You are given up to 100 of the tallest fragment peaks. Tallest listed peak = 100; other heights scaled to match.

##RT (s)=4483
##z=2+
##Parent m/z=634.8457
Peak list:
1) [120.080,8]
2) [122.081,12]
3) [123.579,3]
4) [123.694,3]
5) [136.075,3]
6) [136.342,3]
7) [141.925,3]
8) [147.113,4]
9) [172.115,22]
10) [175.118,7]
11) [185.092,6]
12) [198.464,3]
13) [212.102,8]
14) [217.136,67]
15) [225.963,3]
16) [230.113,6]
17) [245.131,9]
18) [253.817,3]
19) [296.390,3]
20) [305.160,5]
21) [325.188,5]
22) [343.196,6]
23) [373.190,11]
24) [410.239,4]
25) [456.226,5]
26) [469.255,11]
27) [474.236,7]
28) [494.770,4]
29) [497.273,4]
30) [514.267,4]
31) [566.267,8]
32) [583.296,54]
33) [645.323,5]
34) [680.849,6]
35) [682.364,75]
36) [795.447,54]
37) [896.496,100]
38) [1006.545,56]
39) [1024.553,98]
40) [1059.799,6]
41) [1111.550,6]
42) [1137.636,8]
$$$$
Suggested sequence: MIQTLVNFFR
Reliability: 0.99
Calculated monoisotopic mass: 1267.6747 Da; Matched intensity: 85%; Backbone bonds with an ion: 8 of 9; Protein match: Protein translocase subunit SecY (secY, Q99S39); Observed mass: 1267.677 Da
Ion assignments: y1 175.118, y3 469.255, y4 583.296, y5 682.364, y6 795.447, y7 896.496, y8 1024.553, y9 1137.636, b2 245.131, b3 373.190, b4 474.236, y2-NH3 305.160, y4-NH3 566.267, y8-H2O 1006.545, b4-H2O 456.226, a2 217.136, internal QT-H2O 212.102, internal QT 230.113, internal IQT-H2O 325.188, internal IQT 343.196, Imm-F 120.080

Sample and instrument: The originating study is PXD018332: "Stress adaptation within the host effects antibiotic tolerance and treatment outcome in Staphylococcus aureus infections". The sample material stems from Staphylococcus aureus. The study asks how host-mediated stress (acidic pH, neutrophils, murine abscesses) and antibiotic treatment promote antibiotic-tolerant persisters in Staphylococcus aureus. Proteomics of insoluble protein fractions was used to link protein aggregation with dormancy and regrowth. Insoluble protein fraction digested with trypsin by microwave-assisted digestion (60°C, 30 min), dried, dissolved in 0.1% formic acid; nanoAcquity UPLC coupled to Q Exactive, HCD fragmentation. Sample details: extract: insoluble protein fraction, trypsin digest. For digestion, trypsin was used. The peptides were measured on Q Exactive.